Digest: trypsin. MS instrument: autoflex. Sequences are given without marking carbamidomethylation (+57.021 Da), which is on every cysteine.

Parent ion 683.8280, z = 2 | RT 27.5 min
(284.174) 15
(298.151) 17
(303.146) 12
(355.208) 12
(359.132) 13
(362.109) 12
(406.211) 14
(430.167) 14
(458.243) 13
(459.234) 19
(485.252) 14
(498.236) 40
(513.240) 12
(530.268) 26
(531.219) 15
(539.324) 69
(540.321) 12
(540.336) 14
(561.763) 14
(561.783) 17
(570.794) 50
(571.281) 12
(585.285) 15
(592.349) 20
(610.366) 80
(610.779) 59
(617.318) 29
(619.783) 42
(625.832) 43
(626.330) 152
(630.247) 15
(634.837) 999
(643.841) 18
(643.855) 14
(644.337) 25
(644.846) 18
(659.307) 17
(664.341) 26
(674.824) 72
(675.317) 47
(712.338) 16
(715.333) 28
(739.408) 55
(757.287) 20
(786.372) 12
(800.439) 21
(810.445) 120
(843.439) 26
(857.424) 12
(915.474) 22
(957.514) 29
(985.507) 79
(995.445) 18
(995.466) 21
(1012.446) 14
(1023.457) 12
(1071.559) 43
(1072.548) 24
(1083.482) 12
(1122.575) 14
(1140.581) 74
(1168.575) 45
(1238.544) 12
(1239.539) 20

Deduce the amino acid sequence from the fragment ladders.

The neutral mass calculated from the precursor m/z 683.8280 and charge 2+ is 1365.641 Da.

The y-ion series, read from the C-terminus, with a start of 19.018 (water plus a proton):
y2 284.174: +265.156 = possibly H + K (order not shown)
y3 355.208: +71.034 = A
y5 539.324: +184.116 = possibly A + L/I (order not shown)
y6 610.366: +71.042 = A
y7 739.408: +129.042 = E
y8 810.445: +71.037 = A
y9 957.514: +147.069 = F
y10 1071.559: +114.045 = N
y11 1238.544: +166.985 = S(+79.97)
Going from the last y ion to the whole peptide (MH+): 128.10 = K

Beginning at a proton (1.007), read the b ions from the N-terminus:
b? 757.287: +756.280 = residues not identified by this step
b? 1012.446: +255.159 = possibly R + V (order not shown)
b? 1083.482: +71.036 = A
From: last b ion; to: whole peptide (MH+ - H2O); difference: 265.16 = possibly H + K (order not shown)

The steps fix KS[Phospho]NFAEA<gap 184.116>A<gap 265.156>, where a mass stands for residues that they leave open.

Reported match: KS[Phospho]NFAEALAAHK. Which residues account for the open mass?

184.116: LA, 184.121 by calculation
265.156: HK, 265.154 by calculation
Peptide mass: 1365.644 Da (calculated).

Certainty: very strong
Ions assigned:
m/z 284.174: y2
m/z 355.208: y3
m/z 459.234: b4-H3PO4
m/z 530.268: b5-H3PO4
m/z 539.324: y5
m/z 561.783: b11-H3PO4 2+
m/z 570.794: y11-H3PO4 2+
m/z 610.366: y6
m/z 610.779: b11 2+
m/z 619.783: y11 2+
m/z 634.837: precursor-H3PO4 2+
m/z 659.307: b6-H3PO4
m/z 674.824: precursor-H2O 2+
m/z 675.317: precursor-NH3 2+
m/z 739.408: y7
m/z 757.287: b6
m/z 810.445: y8
m/z 843.439: b8-H3PO4
m/z 957.514: y9
m/z 985.507: b10-H3PO4
m/z 1012.446: b9
m/z 1071.559: y10
m/z 1083.482: b10
m/z 1122.575: b11-H3PO4
m/z 1140.581: y11-H3PO4
m/z 1238.544: y11